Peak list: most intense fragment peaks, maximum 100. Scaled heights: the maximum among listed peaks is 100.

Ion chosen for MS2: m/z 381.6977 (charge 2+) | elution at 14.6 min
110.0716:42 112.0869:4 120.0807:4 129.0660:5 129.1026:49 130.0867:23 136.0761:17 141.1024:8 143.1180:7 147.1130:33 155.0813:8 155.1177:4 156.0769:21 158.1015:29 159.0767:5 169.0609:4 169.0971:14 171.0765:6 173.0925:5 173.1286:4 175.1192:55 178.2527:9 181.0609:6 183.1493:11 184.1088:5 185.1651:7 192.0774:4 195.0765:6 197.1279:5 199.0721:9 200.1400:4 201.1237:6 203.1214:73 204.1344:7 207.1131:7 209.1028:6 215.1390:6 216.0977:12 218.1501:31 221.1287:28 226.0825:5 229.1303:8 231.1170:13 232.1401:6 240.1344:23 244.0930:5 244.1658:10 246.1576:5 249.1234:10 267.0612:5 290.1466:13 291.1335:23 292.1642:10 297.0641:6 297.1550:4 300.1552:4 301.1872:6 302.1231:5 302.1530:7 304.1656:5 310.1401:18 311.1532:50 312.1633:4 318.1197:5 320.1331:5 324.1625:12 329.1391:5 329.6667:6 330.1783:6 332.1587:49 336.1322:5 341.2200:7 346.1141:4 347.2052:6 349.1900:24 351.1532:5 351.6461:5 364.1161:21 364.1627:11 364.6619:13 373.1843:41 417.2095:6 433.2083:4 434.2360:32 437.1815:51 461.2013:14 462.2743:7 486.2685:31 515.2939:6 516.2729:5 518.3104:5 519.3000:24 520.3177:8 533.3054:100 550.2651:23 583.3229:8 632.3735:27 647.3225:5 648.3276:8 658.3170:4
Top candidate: NEGLMAK (0.90)
Taxon: Moorella thermoacetica; Neutral mass: 761.381 Da; Order not fixed by the main ion series: N1-E2
Assignments: 129.1026: y1-H2O, 130.0867: y1-NH3, 147.1130: y1, 200.1400: y2-H2O, 201.1237: y2-NH3, 216.0977: a2, 218.1501: y2, 226.0825: b2-H2O, 244.0930: b2, 349.1900: y3, 373.1843: prec-NH3++, 462.2743: y4, 519.3000: y5

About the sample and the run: Species: Moorella thermoacetica ATCC 39073. Proteins extracted with 1% SDS and 8 M urea, sonicated, trypsin digested, C18 spin column cleanup; EASY-nano-LC 1200 coupled to Orbitrap Fusion Lumos, DDA, label-free. Peptides were produced with trypsin as the protease. Acquired on Orbitrap Fusion Lumos with HCD.